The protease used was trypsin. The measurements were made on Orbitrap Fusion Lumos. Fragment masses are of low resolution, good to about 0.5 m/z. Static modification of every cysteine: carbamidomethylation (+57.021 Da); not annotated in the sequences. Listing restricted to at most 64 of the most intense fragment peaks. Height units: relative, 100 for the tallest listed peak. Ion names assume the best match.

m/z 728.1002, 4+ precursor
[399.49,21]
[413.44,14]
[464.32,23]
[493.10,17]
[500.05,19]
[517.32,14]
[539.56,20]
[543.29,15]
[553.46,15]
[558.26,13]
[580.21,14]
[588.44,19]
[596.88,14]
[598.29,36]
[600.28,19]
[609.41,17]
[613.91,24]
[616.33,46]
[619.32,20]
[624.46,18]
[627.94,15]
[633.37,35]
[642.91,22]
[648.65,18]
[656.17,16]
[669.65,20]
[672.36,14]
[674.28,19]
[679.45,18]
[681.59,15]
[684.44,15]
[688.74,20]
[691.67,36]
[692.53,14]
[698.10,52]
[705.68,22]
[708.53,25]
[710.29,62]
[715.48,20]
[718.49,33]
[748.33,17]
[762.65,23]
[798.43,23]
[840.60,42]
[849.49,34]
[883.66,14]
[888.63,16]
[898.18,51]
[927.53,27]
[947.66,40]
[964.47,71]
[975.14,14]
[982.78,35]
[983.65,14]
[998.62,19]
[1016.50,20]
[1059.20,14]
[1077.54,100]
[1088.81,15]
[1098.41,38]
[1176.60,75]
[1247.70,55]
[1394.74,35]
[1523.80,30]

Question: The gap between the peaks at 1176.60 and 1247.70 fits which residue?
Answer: The difference is 71.10, which corresponds to alanine (A), residue mass 71.04.

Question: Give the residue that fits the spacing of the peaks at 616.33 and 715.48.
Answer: Gap of 99.15 observed, consistent with residue mass 99.07 for valine (V).

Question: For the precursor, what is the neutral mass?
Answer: 2908.372 Da = 4 × (m/z − 1.00728).

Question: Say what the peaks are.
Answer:
633.37	y5
748.33	y6 +D
849.49	y7 +T
964.47	y8 +D
1077.54	y9 +L
539.56	y9++
1176.60	y10 +V
1247.70	y11 +A
624.46	y11++
1394.74	y12 +F
698.10	y12++
1523.80	y13 +E
762.65	y13++
840.60	y15++ +GV
898.18	y16++ +D
947.66	y17++ +V
982.78	y18++ +A
1098.41	y20++ +TE
517.32	b5
616.33	b6 +V
715.48	b7 +V
1016.50	b10 +TEA
598.29	b6-H2O
927.53	b9-H2O
998.62	b10-H2O
558.26	y4-H2O or b11++
798.43	b8-H2O or y22+++

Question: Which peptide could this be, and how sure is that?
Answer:
* TATENVVTEAVDGVEFAVLDTDGYTHR 99%

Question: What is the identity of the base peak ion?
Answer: The ion observed at m/z 1077.54 is y9. It represents the last 9 residues (LDTDGYTHR), charge 1+.

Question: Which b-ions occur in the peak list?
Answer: b5, b6, b7 and b10.

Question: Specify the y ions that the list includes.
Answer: y5, y6, y7, y8, y9, y10, y11, y12, y13, y15, y16, y17, y18 and y20.